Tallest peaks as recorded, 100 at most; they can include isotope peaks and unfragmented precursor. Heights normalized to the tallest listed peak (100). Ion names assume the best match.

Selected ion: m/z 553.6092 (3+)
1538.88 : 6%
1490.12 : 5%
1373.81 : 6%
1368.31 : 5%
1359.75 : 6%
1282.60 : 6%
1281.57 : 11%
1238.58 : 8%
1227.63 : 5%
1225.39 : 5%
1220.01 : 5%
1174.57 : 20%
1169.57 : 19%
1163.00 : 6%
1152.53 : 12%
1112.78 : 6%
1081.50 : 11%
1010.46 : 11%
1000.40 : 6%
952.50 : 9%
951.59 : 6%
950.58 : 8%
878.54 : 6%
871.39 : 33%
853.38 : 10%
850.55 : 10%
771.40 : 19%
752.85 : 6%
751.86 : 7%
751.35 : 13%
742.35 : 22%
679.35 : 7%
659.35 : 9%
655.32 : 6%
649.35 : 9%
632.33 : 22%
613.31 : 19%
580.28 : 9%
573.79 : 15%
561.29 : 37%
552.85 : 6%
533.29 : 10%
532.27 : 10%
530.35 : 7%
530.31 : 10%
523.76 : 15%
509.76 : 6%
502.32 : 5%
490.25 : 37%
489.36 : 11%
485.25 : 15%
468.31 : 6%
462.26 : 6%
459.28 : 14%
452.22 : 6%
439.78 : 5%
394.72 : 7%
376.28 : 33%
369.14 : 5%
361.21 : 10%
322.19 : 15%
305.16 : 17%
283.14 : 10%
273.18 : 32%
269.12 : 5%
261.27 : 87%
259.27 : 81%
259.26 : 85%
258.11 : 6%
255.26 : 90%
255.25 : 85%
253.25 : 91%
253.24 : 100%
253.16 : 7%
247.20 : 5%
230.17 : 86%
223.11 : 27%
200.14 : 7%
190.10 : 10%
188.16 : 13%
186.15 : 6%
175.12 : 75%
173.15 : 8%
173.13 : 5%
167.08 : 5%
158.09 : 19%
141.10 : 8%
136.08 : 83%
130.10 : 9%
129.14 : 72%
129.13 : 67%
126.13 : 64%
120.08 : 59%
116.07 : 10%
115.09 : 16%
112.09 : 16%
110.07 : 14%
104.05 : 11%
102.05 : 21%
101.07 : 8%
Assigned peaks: 101.07 [Imm-Q], 102.05 [Imm-E], 104.05 [Imm-M], 112.09 [Imm-R-NH3], 120.08 [Imm-F], 126.13 [reporter ion], 129.13 [reporter ion], 129.14 [reporter ion], 136.08 [Imm-Y], 158.09 [y1-NH3], 175.12 [y1], 230.17 [intact tag], 305.16 [y2-NH3], 322.19 [y2], 361.21 [b1], 394.72 [b5^2], 462.26 [a2], 485.25 [y3], 490.25 [b2], 523.76 [b7^2], 533.29 [a3], 561.29 [b3], 613.31 [y4], 632.33 [b4], 742.35 [y5], 771.40 [b5-NH3], 853.38 [y6-H2O], 871.39 [y6], 1010.46 [y7-NH3], 1081.50 [y8-NH3], 1152.53 [y9-NH3], 1169.57 [y9], 1174.57 [b8]
Hits:
  [+229.1629]-MEAAREEQYFR [very strong]
Calculated mass: 1657.8085 Da
Mass error: -1.7 ppm
Observed mass: 1657.806 Da
Order not fixed by the main ion series: none

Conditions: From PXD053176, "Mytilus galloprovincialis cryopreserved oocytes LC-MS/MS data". The sample was obtained from Mytilus galloprovincialis. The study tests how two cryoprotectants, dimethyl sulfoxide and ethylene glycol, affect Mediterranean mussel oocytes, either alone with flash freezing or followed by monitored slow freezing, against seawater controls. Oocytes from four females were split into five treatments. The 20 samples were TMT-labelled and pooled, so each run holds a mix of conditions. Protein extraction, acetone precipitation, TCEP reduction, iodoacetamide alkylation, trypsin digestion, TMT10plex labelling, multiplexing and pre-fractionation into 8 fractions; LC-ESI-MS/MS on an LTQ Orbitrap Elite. The sample: material: oocytes; multiplexed conditions: seawater control, DMSO 1.5 M, ethylene glycol 1.5 M, each cryoprotectant with flash freezing or monitored slow freezing; fraction: 3. Protease: trypsin. Acquisition was done on LTQ Orbitrap Elite.